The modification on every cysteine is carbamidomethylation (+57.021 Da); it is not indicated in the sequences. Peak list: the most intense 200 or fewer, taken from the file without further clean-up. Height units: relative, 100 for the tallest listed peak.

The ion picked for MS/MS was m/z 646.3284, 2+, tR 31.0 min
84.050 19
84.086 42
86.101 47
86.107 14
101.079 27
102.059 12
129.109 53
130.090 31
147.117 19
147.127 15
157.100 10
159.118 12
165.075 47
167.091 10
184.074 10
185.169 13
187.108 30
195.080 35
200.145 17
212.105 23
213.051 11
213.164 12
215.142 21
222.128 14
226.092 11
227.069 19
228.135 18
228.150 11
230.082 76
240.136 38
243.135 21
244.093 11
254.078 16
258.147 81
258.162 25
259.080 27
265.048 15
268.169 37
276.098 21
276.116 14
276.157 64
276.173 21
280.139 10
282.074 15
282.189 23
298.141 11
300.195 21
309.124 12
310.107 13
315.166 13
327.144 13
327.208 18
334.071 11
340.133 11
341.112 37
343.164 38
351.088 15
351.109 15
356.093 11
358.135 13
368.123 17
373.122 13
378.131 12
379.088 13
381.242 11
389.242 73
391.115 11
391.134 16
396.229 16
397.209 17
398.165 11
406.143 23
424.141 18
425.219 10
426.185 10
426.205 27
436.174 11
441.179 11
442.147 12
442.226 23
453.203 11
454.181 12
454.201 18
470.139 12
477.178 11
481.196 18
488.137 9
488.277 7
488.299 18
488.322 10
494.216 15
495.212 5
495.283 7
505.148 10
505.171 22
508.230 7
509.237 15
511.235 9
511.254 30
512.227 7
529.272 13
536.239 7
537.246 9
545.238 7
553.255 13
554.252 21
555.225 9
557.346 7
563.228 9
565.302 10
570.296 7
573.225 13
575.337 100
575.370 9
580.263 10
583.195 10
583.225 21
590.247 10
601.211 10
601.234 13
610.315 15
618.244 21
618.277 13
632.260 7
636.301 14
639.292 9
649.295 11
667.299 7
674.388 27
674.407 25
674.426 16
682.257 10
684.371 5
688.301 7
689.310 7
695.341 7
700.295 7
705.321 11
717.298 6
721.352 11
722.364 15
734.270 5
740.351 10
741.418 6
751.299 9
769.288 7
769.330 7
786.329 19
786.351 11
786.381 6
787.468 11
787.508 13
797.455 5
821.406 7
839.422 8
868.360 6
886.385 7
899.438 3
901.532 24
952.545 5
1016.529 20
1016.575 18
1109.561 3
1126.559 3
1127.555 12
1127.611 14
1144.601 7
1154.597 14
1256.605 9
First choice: M[+15.9949]QDNLVSVIEK
Posterior probability: 99%
Alternative assignments: none close
PTMs: oxidation on M1
Molecular formula: C54H94N14O20S
Precursor error: -5.2 ppm
Bonds covered: 10 of 10
Neutral mass: 1290.642 Da
Interpreted peaks:
m/z 130.090: y1-NH3
m/z 147.117: y1
m/z 212.105: b2-CH4SO
m/z 258.147: y2-H2O
m/z 259.080: b2-NH3
m/z 276.098: b2
m/z 276.157: y2
m/z 300.195: internal-LVS
m/z 327.208: internal-NLV
m/z 343.164: internal-DNL
m/z 358.135: internal-QDN
m/z 373.122: b3-H2O
m/z 389.242: y3
m/z 391.134: b3
m/z 441.179: b4-CH4SO
m/z 442.226: internal-DNLV
m/z 477.178: a4
m/z 488.137: b4-NH3
m/z 488.299: y4
m/z 505.171: b4
m/z 554.252: b5-CH4SO
m/z 557.346: y5-H2O
m/z 575.337: y5
m/z 601.234: b5-NH3
m/z 618.244: b5
m/z 674.407: y6
m/z 700.295: b6-NH3
m/z 717.298: b6
m/z 740.351: b7-CH4SO
m/z 786.329: b7-H2O
m/z 787.508: y7
m/z 839.422: b8-CH4SO
m/z 886.385: b8-NH3
m/z 901.532: y8
m/z 1016.529: b9
m/z 1016.575: y9
m/z 1127.555: b10-H2O
m/z 1127.611: y10-NH3
m/z 1144.601: y10

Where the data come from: The sample: organism: Helicobacter pylori. Cleaved with trypsin.